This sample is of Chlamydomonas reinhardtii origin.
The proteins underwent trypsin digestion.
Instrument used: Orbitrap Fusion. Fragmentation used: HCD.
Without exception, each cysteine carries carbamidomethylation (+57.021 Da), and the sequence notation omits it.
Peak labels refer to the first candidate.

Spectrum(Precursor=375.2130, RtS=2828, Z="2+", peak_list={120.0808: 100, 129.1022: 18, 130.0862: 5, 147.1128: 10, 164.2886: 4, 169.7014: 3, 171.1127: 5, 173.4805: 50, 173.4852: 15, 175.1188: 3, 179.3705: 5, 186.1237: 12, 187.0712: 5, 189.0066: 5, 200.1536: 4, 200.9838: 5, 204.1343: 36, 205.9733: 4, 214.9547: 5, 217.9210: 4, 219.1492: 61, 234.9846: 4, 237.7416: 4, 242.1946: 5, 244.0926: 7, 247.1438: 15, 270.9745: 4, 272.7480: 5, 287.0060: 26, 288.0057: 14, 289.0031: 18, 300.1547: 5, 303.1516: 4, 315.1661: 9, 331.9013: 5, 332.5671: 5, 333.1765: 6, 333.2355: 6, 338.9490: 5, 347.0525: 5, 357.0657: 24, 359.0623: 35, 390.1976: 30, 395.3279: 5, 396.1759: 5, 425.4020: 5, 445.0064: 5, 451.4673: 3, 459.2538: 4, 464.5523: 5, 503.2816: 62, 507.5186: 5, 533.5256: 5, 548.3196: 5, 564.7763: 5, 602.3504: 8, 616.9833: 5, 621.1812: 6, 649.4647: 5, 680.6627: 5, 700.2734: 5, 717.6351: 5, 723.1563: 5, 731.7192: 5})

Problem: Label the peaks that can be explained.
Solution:
120.0808 → F immonium
129.1022 → y1-H2O
130.0862 → y1-NH3
147.1128 → y1
171.1127 → int. LG
186.1237 → y2-H2O
187.0712 → int. GE
204.1343 → y2
219.1492 → a2
244.0926 → int. GEG
247.1438 → b2
300.1547 → int. LGE
315.1661 → y3-H2O
333.1765 → y3
390.1976 → y4
503.2816 → y5
602.3504 → y6

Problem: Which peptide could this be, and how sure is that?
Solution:
* FVLGEGK [very high, 99%]

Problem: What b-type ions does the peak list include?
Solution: b2.

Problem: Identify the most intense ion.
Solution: m/z 120.0808 is F immonium: the immonium ion of phenylalanine.

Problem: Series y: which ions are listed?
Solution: y1, y2, y3, y4, y5 and y6.